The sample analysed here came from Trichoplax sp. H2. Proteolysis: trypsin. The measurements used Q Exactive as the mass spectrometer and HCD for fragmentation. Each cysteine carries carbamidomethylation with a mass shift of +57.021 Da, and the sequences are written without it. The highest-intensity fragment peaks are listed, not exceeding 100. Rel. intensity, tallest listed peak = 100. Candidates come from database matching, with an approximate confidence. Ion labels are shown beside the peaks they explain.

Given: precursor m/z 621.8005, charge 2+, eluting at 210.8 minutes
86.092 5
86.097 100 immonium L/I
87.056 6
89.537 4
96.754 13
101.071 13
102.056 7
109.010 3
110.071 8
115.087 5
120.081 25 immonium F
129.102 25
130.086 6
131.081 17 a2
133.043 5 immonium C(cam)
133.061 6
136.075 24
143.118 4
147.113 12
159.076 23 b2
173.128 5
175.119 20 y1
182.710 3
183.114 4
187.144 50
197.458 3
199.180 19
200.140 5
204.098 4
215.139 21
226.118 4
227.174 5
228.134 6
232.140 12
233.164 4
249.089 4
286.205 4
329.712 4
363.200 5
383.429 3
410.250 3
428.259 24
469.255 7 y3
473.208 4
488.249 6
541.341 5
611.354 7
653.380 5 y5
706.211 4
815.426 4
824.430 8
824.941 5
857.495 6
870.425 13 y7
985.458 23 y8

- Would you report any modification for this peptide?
  No, there is none to report.

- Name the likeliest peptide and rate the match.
  SAVDGCAIFFR (almost certain, 99%)

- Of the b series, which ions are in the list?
  b2.